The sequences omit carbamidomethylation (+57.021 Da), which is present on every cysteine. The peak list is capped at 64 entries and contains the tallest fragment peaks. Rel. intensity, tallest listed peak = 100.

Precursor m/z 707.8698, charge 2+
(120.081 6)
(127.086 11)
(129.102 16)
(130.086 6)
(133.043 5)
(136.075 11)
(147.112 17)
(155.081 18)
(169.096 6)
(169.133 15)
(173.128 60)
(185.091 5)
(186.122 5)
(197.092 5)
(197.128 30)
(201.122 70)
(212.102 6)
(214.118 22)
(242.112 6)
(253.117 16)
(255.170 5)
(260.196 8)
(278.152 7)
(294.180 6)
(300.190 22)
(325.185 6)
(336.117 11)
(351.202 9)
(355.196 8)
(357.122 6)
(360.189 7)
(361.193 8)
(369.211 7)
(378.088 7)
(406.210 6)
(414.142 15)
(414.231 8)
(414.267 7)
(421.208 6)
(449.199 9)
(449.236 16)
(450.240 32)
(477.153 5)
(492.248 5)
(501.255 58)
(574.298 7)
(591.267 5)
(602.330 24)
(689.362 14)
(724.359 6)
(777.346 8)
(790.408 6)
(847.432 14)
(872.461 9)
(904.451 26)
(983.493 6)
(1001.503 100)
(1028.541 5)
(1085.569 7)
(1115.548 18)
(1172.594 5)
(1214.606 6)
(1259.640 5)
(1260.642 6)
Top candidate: SIVNPGGTSPVQMK
Confidence: firm, 99%
Close rivals: nothing close
Modifications: none; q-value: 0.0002; From protein: Uncharacterized protein LOC116288713 (LOC116288713, A0A6P8H7G0); Specificity: one end was not made by the enzyme
Peak labels:
127.09,internal PG-CO
129.10,y1-H2O
130.09,y1-NH3
147.11,y1
155.08,internal PG
169.13,internal PV-CO
173.13,a2
185.09,internal SP
186.12,internal VN-CO
197.13,internal PV
201.12,b2
212.10,internal NP
214.12,internal VN
278.15,y2
300.19,b3
325.19,internal PVQ
406.21,y3
414.23,b4
492.25,y10-H2O++
501.26,y10++
602.33,y5
689.36,y6
790.41,y7
847.43,y8
904.45,y9
983.49,y10-H2O
1001.50,y10
1115.55,y11
1214.61,y12

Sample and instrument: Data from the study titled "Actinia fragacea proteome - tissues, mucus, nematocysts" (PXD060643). The sample is from Actinia fragacea. Recorded for this sample: extract: SDT buffer protein extract, trypsin digest. Digestion protease: trypsin. For these measurements the instrument was Q Exactive HF.